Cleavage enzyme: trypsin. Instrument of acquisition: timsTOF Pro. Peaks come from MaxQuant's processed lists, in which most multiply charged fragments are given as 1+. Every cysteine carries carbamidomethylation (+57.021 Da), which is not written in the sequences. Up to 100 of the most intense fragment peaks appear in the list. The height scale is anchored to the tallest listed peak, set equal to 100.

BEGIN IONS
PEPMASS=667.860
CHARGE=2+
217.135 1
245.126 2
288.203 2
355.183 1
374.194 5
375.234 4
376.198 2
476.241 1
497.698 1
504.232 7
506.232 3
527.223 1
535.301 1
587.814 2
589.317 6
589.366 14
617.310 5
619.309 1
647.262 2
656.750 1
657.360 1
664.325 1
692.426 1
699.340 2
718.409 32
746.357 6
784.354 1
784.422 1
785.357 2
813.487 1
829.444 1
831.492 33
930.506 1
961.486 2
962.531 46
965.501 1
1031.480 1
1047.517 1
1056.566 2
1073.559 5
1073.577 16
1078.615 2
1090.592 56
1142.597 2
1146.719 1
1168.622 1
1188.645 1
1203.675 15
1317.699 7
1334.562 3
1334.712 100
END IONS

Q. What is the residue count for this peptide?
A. The peptide is 10 residues long.

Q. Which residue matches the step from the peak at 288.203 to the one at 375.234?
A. The spacing of 87.031 matches serine (S), whose residue mass is 87.032.

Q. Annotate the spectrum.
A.
a2	217.135
y2	288.203
b3-H2O	355.183
y3	375.234
b4	504.232
a5	589.317
y4	589.366
b5	617.310
y5	718.409
b6	746.357
y6-H2O	813.487
y6	831.492
y7	962.531
b8	1047.517
y8-NH3	1073.559
y8	1090.592
b9-H2O	1142.597
y9	1203.675
precursor	1334.712

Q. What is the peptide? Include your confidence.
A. MLQMLEK[hydroxyisobutyryl]SLR
Estimated confidence: highly likely
Other possibilities: -

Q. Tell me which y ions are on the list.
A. y2, y3, y4, y5, y6, y7, y8 and y9.

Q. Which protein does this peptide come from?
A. Glycine N-acyltransferase (Glyat, Q91XE0), residues 10 to 19.